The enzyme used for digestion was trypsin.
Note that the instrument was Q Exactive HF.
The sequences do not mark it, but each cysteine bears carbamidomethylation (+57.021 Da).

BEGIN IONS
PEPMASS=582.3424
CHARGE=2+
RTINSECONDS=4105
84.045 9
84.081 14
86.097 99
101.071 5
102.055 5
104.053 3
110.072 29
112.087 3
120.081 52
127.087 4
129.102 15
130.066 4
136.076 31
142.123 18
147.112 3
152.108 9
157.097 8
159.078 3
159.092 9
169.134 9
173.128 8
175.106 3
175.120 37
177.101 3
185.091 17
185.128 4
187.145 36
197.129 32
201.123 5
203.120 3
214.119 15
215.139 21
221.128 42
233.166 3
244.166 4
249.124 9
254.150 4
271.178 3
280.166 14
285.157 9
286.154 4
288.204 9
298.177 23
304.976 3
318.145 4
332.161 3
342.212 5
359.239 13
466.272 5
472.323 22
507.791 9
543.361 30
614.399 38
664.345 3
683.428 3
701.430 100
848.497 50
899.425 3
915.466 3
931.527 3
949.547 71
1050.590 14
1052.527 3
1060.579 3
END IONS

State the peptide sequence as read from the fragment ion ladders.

In neutral form, the 2+ precursor at m/z 582.3424 has a mass of 1162.670 Da.

The y-ion series, read from the C-terminus, with a start of 19.018 (water plus a proton):
y1 175.120: +156.102 = R
y2 288.204: +113.084 = L/I
y3 359.239: +71.035 = A
y4 472.323: +113.084 = L/I
y5 543.361: +71.038 = A
y6 614.399: +71.038 = A
y7 701.430: +87.031 = S
y8 848.497: +147.067 = F
y9 949.547: +101.050 = T
y10 1050.590: +101.043 = T
Remainder from the last y ion to MH+: 113.09 = L/I

The peptide LTTFSAALALR is the match, with a theoretical mass of 1162.671 Da. Caveat: nothing in these steps tells L from I.

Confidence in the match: secure
Labelled peaks: 701.43 y7; 86.10 imm. L/I; 949.55 y9; 120.08 imm. F; 848.50 y8; 221.13 int. TF-CO; 614.40 y6; 175.12 y1; 187.15 a2; 197.13 b2-H2O; 543.36 y5; 298.18 b3-H2O; 472.32 y4; 215.14 b2; 1050.59 y10; 359.24 y3; 288.20 y2; 249.12 int. TF; 466.27 y9-H2O^2; 342.21 y3-NH3; 185.13 int. AL; 112.09 imm. R-NH3; 931.53 y9-H2O; 271.18 y2-NH3; 159.08 int. SA; 683.43 y7-H2O